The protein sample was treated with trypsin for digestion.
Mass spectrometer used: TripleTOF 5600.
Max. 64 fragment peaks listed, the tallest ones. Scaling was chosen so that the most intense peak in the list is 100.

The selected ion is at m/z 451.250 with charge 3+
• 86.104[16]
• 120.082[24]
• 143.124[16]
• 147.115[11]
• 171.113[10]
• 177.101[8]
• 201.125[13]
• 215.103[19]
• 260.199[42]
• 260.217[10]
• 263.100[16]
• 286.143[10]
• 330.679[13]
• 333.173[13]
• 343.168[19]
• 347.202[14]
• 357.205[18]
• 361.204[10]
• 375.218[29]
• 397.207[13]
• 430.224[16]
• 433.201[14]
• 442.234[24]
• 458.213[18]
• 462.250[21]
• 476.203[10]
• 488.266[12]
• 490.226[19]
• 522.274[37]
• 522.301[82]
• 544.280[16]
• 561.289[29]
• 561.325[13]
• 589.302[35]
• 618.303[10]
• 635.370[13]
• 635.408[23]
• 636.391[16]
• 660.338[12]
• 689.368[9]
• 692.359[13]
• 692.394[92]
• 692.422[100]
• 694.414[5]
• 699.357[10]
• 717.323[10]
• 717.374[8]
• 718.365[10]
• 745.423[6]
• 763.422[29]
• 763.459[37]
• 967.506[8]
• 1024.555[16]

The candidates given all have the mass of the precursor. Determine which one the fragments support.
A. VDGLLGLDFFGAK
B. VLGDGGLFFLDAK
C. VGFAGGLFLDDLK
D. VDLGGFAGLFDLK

It is D, VDLGGFAGLFDLK.

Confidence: secure
Assignments: immonium F (120.082), y1 (147.115), int(LG) (171.113), b2 (215.103), y2 (260.199), int(DLG) (286.143), y3 (375.218), b5 (442.234), y4 (522.301), b6 (589.302), y5 (635.370), b7 (660.338), y6 (692.394), b8-H2O (699.357), y7-H2O (745.423), y7 (763.422), y9 (967.506), y10 (1024.555)